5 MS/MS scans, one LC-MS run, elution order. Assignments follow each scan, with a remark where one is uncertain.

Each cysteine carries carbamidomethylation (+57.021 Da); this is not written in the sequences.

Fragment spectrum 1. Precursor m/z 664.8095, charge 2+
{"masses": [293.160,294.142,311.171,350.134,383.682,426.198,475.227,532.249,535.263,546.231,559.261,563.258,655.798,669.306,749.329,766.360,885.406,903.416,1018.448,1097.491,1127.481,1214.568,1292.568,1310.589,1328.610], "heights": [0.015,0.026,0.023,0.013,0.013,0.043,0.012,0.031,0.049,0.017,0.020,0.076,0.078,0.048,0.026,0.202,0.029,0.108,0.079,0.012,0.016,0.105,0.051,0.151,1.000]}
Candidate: NPVDHPHGGGEGR
Estimated probability: 0.99
Chemical formula: C54H81N21O19
Error: +2.0 ppm
Bond coverage: 8 of 12
Protein's organism: Caulobacter vibrioides
Observed mass: 1327.604 Da
Assignments: 293.160: b3-H2O+, 294.142: b3-NH3+, 311.171: b3+, 383.682: y8++, 426.198: b4+, 475.227: y5+, 532.249: y6+, 535.263: a5+, 546.231: b5-NH3+, 559.261: y11++, 563.258: b5+, 655.798: precursor-H2O++, 669.306: y7+, 749.329: y8-NH3+, 766.360: y8+, 885.406: y9-H2O+, 903.416: y9+, 1018.448: y10+, 1214.568: y12+, 1328.610: precursor+

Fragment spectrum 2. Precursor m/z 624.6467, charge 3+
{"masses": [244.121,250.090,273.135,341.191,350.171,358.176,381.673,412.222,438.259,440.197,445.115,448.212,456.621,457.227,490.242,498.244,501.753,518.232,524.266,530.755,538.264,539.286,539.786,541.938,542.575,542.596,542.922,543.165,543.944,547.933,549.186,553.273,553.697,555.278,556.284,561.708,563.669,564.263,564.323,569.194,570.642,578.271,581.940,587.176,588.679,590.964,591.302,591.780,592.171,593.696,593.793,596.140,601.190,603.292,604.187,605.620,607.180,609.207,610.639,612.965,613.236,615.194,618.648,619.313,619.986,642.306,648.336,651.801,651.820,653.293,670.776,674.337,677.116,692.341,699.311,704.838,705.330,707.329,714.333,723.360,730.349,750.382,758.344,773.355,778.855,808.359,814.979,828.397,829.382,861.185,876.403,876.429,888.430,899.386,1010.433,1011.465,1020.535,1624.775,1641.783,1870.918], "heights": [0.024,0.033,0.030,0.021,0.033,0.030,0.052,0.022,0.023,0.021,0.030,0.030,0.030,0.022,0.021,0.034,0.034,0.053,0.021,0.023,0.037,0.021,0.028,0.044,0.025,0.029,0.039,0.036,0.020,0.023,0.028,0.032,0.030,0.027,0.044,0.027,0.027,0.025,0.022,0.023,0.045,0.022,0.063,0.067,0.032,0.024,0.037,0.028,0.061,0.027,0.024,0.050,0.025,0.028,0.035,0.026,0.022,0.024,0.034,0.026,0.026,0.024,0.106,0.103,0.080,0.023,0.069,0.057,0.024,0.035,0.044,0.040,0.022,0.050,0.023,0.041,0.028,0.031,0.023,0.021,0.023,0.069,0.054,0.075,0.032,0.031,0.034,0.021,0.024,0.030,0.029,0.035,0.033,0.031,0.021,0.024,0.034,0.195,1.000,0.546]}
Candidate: TKPHCN[+0.9840]IGTIGHVDHGK
Estimated probability: 0.30
Observed mass: 1870.918 Da
Assignments: 341.191: y3+, 501.753: y10-H2O++, 538.264: y5-NH3+, 553.273: b10-H2O++, 555.278: y5+, 618.648: precursor-H2O+++, 674.337: y6-H2O+, 692.341: y6+, 704.838: y13++, 773.355: y14++, 1020.535: y10+, 1624.775: y15-H2O+

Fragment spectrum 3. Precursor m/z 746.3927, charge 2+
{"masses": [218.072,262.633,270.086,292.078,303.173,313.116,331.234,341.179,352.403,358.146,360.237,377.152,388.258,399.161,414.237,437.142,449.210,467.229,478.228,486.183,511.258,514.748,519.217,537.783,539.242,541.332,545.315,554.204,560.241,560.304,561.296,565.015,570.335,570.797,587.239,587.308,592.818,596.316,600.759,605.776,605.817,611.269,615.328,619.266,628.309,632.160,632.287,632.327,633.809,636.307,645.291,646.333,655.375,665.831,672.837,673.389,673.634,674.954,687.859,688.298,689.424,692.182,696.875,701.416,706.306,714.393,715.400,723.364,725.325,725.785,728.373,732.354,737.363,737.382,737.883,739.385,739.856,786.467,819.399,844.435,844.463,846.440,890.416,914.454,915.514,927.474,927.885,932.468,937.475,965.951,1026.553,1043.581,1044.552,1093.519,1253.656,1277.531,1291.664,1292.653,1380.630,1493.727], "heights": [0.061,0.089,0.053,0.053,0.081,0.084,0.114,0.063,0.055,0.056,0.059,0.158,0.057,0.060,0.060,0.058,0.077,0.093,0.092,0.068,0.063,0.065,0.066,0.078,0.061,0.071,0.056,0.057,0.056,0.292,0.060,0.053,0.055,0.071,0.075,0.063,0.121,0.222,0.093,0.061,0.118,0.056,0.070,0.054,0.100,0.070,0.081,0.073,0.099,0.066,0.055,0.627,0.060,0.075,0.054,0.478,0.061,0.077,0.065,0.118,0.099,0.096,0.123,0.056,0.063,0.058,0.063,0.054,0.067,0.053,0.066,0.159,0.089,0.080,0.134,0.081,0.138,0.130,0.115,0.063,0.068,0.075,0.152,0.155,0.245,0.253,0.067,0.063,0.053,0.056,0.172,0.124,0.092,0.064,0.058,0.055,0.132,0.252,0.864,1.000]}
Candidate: TVTM[+15.9949]QELINN[+0.9840]IAK
Estimated probability: 0.60
Runners-up: TVTM[+15.9949]QELIN[+0.9840]NIAK, probability 0.35
Protein's organism: Caulobacter vibrioides
Observed mass: 1490.771 Da
Assignments under the best match: 331.234: y3+, 377.152: int(TM[+15.9949]Q), 449.210: b4+, 560.241: b5-NH3+, 560.304: y5+, 646.333: y11++, 673.389: y6+, 688.298: b6-H2O+, 706.306: b6+, 714.393: precursor-CH4SO++, 737.382: precursor-H2O++, 737.883: precursor-NH3++, 786.467: y7+, 819.399: b7+, 914.454: b8-H2O+, 915.514: y8+, 932.468: b8+, 1026.553: y9-NH3+, 1043.581: y9+, 1291.664: y11+

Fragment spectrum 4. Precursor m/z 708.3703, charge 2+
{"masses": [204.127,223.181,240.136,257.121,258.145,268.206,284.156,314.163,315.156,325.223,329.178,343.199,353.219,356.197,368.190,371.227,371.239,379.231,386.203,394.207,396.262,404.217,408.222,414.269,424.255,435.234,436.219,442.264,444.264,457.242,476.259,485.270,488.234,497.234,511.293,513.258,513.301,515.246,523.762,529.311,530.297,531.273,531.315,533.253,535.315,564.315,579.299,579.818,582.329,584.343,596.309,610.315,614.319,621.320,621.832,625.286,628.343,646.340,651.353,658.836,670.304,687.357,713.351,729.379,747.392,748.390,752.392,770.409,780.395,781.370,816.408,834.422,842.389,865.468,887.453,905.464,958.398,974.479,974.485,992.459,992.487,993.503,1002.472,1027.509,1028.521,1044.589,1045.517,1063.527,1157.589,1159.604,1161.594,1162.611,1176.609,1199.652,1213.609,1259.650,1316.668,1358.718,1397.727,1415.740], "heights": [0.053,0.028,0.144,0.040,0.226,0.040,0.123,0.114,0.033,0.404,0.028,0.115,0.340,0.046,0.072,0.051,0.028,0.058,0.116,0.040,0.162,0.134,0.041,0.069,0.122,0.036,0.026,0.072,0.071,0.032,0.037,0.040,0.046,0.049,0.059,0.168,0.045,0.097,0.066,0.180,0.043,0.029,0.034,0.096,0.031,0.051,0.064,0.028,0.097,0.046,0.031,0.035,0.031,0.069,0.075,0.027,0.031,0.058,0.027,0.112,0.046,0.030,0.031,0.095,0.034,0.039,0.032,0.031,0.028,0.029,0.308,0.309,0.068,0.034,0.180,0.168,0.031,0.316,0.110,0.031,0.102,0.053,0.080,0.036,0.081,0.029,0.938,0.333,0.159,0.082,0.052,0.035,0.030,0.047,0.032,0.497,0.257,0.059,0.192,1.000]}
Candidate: GVTLAS[-18.0106]ASTLEAEGK
Estimated probability: 0.85
Chemical formula: C60H102N16O23
Error: -3.1 ppm
Bond coverage: 11 of 14
Protein's organism: Caulobacter vibrioides
Observed mass: 1414.726 Da
Assignments: 240.136: b3-H2O+, 258.145: b3+, 353.219: b4-H2O+, 371.227: b4+, 386.203: y4-H2O+, 404.217: y4+, 414.269: a5+, 424.255: b5-H2O+, 442.264: b5+, 511.293: b6+, 515.246: y5-H2O+, 533.253: y5+, 564.315: b7-H2O+, 582.329: b7+, 621.320: y13-H2O++, 646.340: y6+, 651.353: b8-H2O+, 729.379: y7-H2O+, 747.392: y7+, 752.392: b9-H2O+, 770.409: b9+, 816.408: y8-H2O+, 834.422: y8+, 865.468: b10-H2O+, 887.453: y9-H2O+, 905.464: y9+, 974.479: y10+, 1027.509: y11-H2O+, 1045.517: y11+, 1259.650: y13+, 1358.718: y14+, 1415.740: precursor+

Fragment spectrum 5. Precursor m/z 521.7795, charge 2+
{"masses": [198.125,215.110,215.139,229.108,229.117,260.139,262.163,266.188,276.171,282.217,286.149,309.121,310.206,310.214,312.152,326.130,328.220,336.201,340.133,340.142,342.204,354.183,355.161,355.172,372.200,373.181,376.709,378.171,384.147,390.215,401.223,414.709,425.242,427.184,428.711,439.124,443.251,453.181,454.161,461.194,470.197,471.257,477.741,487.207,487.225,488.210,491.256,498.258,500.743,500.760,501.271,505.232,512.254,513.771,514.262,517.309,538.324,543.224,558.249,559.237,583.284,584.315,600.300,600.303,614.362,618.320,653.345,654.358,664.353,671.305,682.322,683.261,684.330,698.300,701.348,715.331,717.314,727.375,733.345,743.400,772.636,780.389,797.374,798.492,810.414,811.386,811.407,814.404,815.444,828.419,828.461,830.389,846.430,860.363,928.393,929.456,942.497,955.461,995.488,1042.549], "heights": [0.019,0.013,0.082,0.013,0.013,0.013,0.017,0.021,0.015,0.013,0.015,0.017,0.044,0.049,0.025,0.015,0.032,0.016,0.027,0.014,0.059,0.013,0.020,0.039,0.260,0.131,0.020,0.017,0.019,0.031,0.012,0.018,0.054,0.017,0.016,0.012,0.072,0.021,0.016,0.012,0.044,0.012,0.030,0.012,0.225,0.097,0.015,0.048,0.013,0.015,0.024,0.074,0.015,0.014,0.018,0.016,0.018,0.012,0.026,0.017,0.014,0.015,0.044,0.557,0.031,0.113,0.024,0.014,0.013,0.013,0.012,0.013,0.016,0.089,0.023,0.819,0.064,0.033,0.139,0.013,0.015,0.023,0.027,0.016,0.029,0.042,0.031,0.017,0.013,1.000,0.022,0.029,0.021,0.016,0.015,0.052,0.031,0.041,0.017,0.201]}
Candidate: TLLDIDNT[-18.0106]R
Estimated probability: 0.80
Runners-up: TLLDID[-18.0106]NTR, probability 0.05
Protein's organism: Homo sapiens
Observed mass: 1041.544 Da
Assignments under the best match: 215.139: b2+, 229.117: int(LD), 310.214: b3-H2O+, 328.220: b3+, 342.204: int(LLD), 354.183: y3-H2O+, 355.172: y3-NH3+, 372.200: y3+, 414.709: y7++, 425.242: b4-H2O+, 443.251: b4+, 470.197: y4-NH3+, 471.257: y8++, 487.225: y4+, 538.324: b5-H2O+, 583.284: y5-NH3+, 600.303: y5+, 653.345: b6-H2O+, 698.300: y6-NH3+, 715.331: y6+, 810.414: y7-H2O+, 811.386: y7-NH3+, 828.419: y7+, 1042.549: precursor+

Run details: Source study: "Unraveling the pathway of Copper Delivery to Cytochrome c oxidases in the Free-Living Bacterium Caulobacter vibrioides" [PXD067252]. Biological source: Caulobacter vibrioides NA1000. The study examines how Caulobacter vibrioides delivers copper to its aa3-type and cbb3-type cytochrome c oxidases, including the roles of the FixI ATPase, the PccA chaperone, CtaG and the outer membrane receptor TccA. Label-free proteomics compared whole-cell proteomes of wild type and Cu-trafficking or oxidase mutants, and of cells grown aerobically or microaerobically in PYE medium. Experimental condition: strain: NA1000; material: whole cells. Proteolysis was carried out with trypsin. The mass spectrometer was timsTOF Pro.